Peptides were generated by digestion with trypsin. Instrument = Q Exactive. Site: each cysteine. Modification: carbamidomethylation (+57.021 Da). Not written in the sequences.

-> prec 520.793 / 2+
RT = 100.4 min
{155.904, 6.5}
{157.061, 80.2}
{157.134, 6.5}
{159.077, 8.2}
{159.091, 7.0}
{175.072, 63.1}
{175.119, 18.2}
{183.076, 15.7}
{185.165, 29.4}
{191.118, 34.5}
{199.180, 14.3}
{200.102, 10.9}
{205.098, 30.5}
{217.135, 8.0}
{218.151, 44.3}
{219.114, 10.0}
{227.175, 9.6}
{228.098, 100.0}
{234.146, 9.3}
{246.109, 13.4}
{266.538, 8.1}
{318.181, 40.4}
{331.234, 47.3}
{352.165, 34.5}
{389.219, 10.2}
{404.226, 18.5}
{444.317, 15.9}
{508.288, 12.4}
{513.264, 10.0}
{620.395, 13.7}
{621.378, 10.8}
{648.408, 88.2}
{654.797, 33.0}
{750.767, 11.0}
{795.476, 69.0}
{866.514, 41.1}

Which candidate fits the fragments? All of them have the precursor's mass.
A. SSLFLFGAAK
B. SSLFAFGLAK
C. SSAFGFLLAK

The answer is C.

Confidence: 99%
Annotation: y2 at 218.15, y3 at 331.23, y4 at 444.32, y6 at 648.41, y7 at 795.48, y8 at 866.51, b2 at 175.07, b3 at 246.11, b2-H2O at 157.06, b3-H2O at 228.10, int. SA at 159.08, int. AF-CO at 191.12, int. LL-CO at 199.18, int. FG at 205.10, int. AF at 219.11, int. LL at 227.18, int. GFL at 318.18, int. FGF at 352.17